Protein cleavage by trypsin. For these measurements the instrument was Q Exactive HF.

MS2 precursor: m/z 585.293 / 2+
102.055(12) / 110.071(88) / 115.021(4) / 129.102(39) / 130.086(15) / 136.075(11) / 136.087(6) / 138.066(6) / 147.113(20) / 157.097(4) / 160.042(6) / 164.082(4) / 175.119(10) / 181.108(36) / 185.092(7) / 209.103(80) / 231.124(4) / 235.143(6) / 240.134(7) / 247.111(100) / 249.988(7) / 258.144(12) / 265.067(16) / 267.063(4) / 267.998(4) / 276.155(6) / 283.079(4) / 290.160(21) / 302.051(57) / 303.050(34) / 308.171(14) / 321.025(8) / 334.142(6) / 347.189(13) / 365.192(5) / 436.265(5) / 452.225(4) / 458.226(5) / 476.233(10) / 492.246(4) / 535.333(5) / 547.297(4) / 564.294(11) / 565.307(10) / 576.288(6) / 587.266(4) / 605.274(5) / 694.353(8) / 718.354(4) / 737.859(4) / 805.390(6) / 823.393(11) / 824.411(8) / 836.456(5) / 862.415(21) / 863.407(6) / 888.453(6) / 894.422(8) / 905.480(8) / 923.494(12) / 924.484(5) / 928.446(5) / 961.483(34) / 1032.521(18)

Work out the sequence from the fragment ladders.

A precursor at m/z 585.293 with charge 2+ means a neutral mass of 1168.571 Da.

y series (read from the C-terminus; start 19.018, water plus a proton):
y1 147.113: +128.095 = K
y2 276.155: +129.042 = E
y3 347.189: +71.034 = A
y4 476.233: +129.044 = E
y5 605.274: +129.041 = E
y6 718.354: +113.080 = L/I
y7 805.390: +87.036 = S
y8 862.415: +57.025 = G
y9 961.483: +99.068 = V
y10 1032.521: +71.038 = A
The gap from the last y ion to the whole peptide (MH+) is 137.06, which corresponds to H

b series | from N-terminus | start H+ (1.007):
b2 209.103: +208.096 = a gap consistent with A + H
b3 308.171: +99.068 = V
b4 365.192: +57.021 = G
b5 452.225: +87.033 = S
b6 565.307: +113.082 = L/I
b7 694.353: +129.046 = E
b8 823.393: +129.040 = E
b9 894.422: +71.029 = A
Delta (MH+ - H2O - last b): 257.15 = a gap consistent with E + K, or R + T

With a calculated mass of 1168.572 Da, HAVGSLEEAEK is the matched peptide. These steps cannot tell L from I.

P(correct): 0.99
Marked peaks: 102.055 is immonium E, 110.071 is immonium H, 129.102 is y(1)-H2O, 130.086 is y(1)-NH3, 147.113 is y(1), 157.097 is internal VG, 181.108 is a(2), 209.103 is b(2), 258.144 is y(2)-H2O, 276.155 is y(2), 290.160 is b(3)-H2O, 308.171 is b(3), 347.189 is y(3), 365.192 is b(4), 452.225 is b(5), 458.226 is y(4)-H2O, 476.233 is y(4), 547.297 is b(6)-H2O, 565.307 is b(6), 576.288 is precursor-H2O 2+, 587.266 is y(5)-H2O, 605.274 is y(5), 694.353 is b(7), 718.354 is y(6), 805.390 is y(7), 823.393 is b(8), 862.415 is y(8), 894.422 is b(9), 961.483 is y(9), 1032.521 is y(10)